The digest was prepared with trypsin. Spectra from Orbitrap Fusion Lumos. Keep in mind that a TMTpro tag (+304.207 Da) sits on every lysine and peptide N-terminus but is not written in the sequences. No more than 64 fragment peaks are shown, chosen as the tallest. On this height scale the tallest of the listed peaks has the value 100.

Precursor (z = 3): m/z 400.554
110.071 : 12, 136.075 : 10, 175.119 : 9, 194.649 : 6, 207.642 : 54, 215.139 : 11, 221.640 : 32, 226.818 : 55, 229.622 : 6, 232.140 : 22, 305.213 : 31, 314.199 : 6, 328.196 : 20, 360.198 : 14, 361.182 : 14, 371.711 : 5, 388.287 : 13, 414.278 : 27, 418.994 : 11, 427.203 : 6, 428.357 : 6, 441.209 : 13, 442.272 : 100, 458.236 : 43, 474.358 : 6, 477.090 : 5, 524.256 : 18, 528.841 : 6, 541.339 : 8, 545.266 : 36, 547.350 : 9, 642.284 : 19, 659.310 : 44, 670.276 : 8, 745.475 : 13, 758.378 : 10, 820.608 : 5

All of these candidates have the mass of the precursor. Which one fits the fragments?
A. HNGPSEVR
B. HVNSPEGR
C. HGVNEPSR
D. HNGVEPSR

B = HVNSPEGR. Matched ions (b and y): 4 for A, 13 for B, 4 for C and 4 for D.

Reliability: 99%
Peak assignments: 110.07 [H immonium]; 175.12 [y1]; 221.64 [b1++]; 229.62 [y4++]; 232.14 [y2]; 305.21 [tag ion]; 328.20 [b3++]; 361.18 [y3]; 371.71 [b4++]; 414.28 [a1]; 441.21 [y4-NH3]; 442.27 [b1]; 458.24 [y4]; 541.34 [b2]; 545.27 [y5]; 642.28 [y6-NH3]; 659.31 [y6]; 758.38 [y7]